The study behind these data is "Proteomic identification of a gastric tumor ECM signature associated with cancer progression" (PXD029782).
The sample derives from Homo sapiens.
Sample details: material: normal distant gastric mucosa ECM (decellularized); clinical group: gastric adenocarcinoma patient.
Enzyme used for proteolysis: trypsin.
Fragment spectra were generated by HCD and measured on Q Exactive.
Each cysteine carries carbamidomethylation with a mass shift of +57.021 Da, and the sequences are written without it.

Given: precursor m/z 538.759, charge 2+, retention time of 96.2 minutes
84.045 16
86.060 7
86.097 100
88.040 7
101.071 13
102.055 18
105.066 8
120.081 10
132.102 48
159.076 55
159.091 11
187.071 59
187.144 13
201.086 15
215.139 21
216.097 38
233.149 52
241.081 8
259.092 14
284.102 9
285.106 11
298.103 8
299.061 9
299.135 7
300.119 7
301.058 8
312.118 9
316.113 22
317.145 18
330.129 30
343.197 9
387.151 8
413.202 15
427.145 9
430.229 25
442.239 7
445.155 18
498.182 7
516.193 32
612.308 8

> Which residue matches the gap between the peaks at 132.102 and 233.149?
It works out to 101.047, which fits threonine (T) (residue mass 101.048).

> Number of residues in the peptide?
Peptide length = 10 residues.

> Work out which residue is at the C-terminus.
L/I, leucine or isoleucine.

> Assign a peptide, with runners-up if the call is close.
DAEEAISQTI (confident)

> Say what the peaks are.
86.10 = imm. L/I, 187.07 = b2+, 159.08 = a2+, 233.15 = y2+, 132.10 = y1+, 216.10 = SQ internal, 516.19 = b5+, 330.13 = AEE internal, 430.23 = y4-H2O+, 316.11 = b3+, 215.14 = y2-H2O+, 317.15 = SQT internal, 102.06 = imm. E, 445.16 = b4+, 84.05 = imm. E-H2O, 201.09 = AE internal, 259.09 = EE internal, 101.07 = imm. Q, 312.12 = AEE-H2O internal, 427.15 = b4-H2O+, 343.20 = y3-H2O+, 241.08 = EE-H2O internal, 298.10 = b3-H2O+, 299.14 = SQT-H2O internal, 498.18 = b5-H2O+, 88.04 = a1+